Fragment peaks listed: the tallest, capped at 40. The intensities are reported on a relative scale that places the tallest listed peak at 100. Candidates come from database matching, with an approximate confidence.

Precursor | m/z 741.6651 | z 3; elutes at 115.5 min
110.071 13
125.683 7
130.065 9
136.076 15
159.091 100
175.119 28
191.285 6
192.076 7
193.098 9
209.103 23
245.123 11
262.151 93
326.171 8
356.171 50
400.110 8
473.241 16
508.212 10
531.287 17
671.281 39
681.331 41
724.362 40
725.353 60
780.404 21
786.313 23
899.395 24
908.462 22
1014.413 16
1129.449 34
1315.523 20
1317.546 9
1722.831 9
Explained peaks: 110.071 (immonium H), 136.076 (immonium Y), 159.091 (immonium W), 175.119 (y1), 209.103 (b2), 245.123 (y2-NH3), 262.151 (y2), 326.171 (int(PLD)), 356.171 (b3), 473.241 (int(FPLD)), 671.281 (y5), 681.331 (b6), 780.404 (b7), 786.313 (y6), 899.395 (y7), 908.462 (b8), 1014.413 (y8), 1129.449 (y9), 1315.523 (y10)
Assignment: AHFPLDVQWN[+0.9840]DLDYMDSR (tentative, 40%)
Precursor neutral mass: 2221.973 Da

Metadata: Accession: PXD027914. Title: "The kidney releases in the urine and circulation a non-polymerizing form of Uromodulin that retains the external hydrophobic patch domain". organism=Homo sapiens. Sample conditions: material: urine; method: Orbitrap Exploris 480, FAIMS 3 compensation voltages, 180 min gradient. Protease: trypsin. The method of fragmentation was HCD.